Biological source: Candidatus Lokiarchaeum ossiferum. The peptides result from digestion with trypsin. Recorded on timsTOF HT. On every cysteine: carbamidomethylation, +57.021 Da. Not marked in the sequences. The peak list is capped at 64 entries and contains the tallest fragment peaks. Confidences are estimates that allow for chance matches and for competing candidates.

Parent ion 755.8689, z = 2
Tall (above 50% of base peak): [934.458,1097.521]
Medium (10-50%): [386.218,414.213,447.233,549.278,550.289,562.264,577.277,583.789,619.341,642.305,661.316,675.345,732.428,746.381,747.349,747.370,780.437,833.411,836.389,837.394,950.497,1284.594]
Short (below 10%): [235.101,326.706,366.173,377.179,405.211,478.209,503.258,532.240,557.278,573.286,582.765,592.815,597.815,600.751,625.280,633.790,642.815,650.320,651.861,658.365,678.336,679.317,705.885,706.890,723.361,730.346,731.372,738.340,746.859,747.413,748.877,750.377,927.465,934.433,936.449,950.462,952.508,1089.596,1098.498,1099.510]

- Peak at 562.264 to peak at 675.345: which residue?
  Gap 113.081: leucine or isoleucine (L/I), residue mass 113.084.

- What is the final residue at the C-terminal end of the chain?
  Residue: arginine (R).

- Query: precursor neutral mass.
  Evaluating 2 × (m/z − 1.00728) gives 1509.723 Da.

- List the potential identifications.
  {"AGVWYTSAIDGGSAR": "confident"}

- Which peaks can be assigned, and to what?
  386.218 is a(4); 414.213 is b(4); 447.233 is y(5); 562.264 is y(6); 577.277 is b(5); 633.790 is y(12)-NH3^2+; 642.305 is y(12)^2+; 675.345 is y(7); 678.336 is b(6); 746.381 is y(8); 746.859 is precursor-H2O^2+; 747.349 is precursor-NH3^2+; 833.411 is y(9); 836.389 is b(8); 934.458 is y(10); 1097.521 is y(11)

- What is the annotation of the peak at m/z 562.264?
  The peak at m/z 562.264 belongs to y(6), i.e. the last 6 residues (DGGSAR), charge 1+.

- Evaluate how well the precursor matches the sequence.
  Referenced to the computed m/z of 755.8679, the error is +1.4 ppm.

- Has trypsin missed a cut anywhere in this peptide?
  The peptide contains none.